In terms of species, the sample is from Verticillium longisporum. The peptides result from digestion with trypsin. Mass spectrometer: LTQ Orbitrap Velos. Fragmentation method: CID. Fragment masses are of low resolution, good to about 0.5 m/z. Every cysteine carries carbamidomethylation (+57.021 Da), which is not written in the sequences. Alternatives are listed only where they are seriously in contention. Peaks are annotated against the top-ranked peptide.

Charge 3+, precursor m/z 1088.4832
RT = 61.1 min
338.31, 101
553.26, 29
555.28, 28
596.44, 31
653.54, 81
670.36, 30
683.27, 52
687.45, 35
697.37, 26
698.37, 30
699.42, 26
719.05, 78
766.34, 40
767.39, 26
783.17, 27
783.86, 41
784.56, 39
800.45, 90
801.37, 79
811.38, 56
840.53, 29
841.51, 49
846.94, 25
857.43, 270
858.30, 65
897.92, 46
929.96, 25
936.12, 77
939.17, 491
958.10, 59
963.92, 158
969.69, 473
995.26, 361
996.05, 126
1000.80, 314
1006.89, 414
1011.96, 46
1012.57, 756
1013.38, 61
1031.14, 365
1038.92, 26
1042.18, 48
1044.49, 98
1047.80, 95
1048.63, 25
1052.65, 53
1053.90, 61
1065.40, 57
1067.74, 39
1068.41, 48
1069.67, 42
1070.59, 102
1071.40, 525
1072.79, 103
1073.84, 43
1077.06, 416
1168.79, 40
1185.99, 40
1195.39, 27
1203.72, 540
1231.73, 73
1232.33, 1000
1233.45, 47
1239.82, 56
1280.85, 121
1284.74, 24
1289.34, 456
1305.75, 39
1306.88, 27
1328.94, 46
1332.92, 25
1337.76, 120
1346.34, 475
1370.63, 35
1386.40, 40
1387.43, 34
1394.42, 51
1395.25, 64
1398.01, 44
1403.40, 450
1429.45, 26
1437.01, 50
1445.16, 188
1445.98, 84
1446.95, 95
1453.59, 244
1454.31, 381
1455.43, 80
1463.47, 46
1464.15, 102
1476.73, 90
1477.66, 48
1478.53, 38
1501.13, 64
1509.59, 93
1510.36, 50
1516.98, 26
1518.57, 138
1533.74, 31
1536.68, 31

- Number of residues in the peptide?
  28 residues in total.

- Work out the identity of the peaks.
  338.31 [y2] | 683.27 [y5] | 811.38 [y6] | 653.54 [y11++] | 800.45 [y13++] | 857.43 [y14++] | 939.17 [y15++] | 995.26 [y16++] | 1031.14 [y17++] | 1203.72 [y20++] | 1232.33 [y21++] | 1289.34 [y22++] | 1346.34 [y23++] | 1403.40 [y24++] | 1453.59 [y25++] | 969.69 [y25+++] | 1518.57 [y26++] | 1012.57 [y26+++] | 555.28 [b5-H2O] | 1370.63 [b13-NH3] | 1071.40 [b19-H2O++] | 1072.79 [y18-H2O++ or y18-NH3++] | 1509.59 [y26-H2O++ or y26-NH3++]

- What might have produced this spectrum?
  DIETNNNGPFTALYNYMNSGHVQTEDYR, high

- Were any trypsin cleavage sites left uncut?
  None were missed.